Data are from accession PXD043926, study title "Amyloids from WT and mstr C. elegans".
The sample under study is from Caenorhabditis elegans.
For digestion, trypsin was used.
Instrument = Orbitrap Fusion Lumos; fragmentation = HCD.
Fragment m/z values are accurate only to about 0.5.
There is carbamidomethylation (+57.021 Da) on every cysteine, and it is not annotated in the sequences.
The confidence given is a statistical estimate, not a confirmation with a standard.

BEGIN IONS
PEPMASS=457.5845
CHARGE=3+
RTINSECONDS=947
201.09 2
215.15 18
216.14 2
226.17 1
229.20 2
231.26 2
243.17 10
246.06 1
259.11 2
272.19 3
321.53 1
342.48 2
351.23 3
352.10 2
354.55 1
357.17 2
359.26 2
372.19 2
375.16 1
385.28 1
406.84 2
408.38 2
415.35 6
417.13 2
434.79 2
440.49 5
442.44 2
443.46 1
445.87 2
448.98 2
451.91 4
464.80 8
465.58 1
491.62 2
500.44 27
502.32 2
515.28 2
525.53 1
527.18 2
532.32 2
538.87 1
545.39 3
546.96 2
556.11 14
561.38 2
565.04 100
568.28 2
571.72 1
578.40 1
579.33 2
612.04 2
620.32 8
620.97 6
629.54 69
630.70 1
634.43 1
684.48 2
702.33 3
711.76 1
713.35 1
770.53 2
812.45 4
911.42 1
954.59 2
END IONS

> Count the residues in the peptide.
A total of 12 residues.

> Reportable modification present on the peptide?
No, none.

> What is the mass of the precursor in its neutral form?
1369.732 Da. Working: subtract the proton mass 1.00728 from the m/z, then multiply by 3.

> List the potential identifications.
LEEAVQRGEIAR, high, 99%

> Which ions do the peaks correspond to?
a2 215.15, b2 243.17, y6^2+ 351.23, y3 359.26, b8^2+ 442.44, precursor-H2O^3+ 451.91, y8^2+ 464.80, y9^2+ 500.44, y5 545.39, y10-H2O^2+ 556.11, y10^2+ 565.04, y11-H2O^2+ 620.32, y11^2+ 629.54, y7-NH3 812.45